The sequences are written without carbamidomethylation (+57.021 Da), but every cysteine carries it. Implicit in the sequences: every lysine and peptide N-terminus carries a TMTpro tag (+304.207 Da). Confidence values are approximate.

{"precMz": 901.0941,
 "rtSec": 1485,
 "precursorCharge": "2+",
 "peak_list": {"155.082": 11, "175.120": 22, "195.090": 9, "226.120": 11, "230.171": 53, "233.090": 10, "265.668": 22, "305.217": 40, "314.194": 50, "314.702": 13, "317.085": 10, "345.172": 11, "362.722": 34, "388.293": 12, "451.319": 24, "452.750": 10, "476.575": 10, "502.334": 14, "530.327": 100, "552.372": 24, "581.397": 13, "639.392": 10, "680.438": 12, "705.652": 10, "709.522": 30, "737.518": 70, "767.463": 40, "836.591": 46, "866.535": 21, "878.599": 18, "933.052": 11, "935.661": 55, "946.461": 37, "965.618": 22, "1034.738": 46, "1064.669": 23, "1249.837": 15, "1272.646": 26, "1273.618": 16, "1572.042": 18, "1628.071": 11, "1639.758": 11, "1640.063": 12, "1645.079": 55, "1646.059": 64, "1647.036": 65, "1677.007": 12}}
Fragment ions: 737.518: b1+ | 935.661: b3+ | 1034.738: b4+ | 836.591: b2+ | 305.217: intact tag | 767.463: y4+ | 709.522: a1+ | 552.372: y2+ | 451.319: y1+ | 1064.669: y7+ | 965.618: y6+ | 866.535: y5+ | 1249.837: b6+ | 680.438: y3+
What it could be:
- KVVVSQTK 0.99
Chemical formula: C63[13C]21H148N14[15N]6O21; Monoisotopic mass: 1800.1655 Da; Explained intensity: 37%; Bonds covered: 7 of 7; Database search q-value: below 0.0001; From protein: Nucleolin (Ncl, P09405); Species: Mus musculus; Order not fixed by the main ion series: none

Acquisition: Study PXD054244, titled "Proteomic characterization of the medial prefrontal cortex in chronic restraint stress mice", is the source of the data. Sample organism: Mus musculus. Sample details: material: medial prefrontal cortex. Proteolytic enzyme: trypsin. The mass spectrometer was Orbitrap Fusion Lumos.